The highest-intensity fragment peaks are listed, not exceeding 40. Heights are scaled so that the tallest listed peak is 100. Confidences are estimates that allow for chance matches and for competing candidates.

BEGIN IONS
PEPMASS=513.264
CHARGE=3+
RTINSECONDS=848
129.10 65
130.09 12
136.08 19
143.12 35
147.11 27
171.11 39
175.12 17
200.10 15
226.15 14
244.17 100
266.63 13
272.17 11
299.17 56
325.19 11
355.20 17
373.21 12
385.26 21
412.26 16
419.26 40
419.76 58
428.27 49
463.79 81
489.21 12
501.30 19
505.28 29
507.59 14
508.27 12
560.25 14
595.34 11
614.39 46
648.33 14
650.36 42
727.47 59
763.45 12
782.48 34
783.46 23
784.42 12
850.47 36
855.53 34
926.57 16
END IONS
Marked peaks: 147.11 = y1 +K | 650.36 = y5 | 763.45 = y6 +I | 850.47 = y7 +S | 648.33 = y11(2+) | 489.21 = b5 | 560.25 = b6 +A | 129.10 = y1-18 | 130.09 = y1-17 | 507.59 = precursor-17(3+) | 136.08 = imm. Y
Candidate peptides:
1) GGKDMAQSIYRPSK (confidence 98%)
PTMs: none | Formula: C65H108N20O21S | Calculated mass: 1536.7719 Da | Intensity explained: 23% | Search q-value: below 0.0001 | Organism: Homo sapiens

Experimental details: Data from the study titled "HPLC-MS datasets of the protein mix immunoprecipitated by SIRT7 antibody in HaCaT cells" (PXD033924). The sample was taken from Homo sapiens. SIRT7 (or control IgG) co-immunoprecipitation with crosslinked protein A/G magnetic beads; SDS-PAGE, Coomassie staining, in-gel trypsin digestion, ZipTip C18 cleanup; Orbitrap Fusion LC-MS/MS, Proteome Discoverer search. Experimental condition: strain: HaCaT; material: keratinocyte cell lysate; medium: DMEM with 10% fetal bovine serum. The digesting enzyme was trypsin. MS2 spectra: HCD, acquired on Orbitrap Fusion.